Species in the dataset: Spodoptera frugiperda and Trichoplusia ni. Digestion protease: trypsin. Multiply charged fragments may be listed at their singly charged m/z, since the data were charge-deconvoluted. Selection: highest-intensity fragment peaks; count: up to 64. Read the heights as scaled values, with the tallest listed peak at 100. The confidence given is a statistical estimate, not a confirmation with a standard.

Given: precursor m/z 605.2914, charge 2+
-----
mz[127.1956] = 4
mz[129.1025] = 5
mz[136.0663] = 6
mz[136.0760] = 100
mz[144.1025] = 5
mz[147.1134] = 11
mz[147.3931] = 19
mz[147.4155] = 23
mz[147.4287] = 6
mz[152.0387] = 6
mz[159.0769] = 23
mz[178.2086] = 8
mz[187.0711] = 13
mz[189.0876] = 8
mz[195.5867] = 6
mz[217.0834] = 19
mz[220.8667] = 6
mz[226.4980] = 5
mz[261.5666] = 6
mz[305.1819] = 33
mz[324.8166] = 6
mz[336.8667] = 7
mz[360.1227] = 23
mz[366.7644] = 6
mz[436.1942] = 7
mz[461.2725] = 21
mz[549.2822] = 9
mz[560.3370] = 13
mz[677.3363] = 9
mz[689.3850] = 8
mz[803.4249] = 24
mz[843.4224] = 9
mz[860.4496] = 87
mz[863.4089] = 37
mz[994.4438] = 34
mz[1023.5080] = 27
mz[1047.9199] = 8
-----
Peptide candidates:
1. DAYGNEVGVSAK: 0.99
PTMs: none; Cleavages seen: 8 of 11; Neutral mass: 1208.568 Da
Annotated peaks: y1-H2O (129.1025); immonium Y (136.0760); y1 (147.1134); a2 (159.0769); b2 (187.0711); y3 (305.1819); y5 (461.2725); y6 (560.3370); y7 (689.3850); y8 (803.4249); y9-NH3 (843.4224); y9 (860.4496); y10 (1023.5080)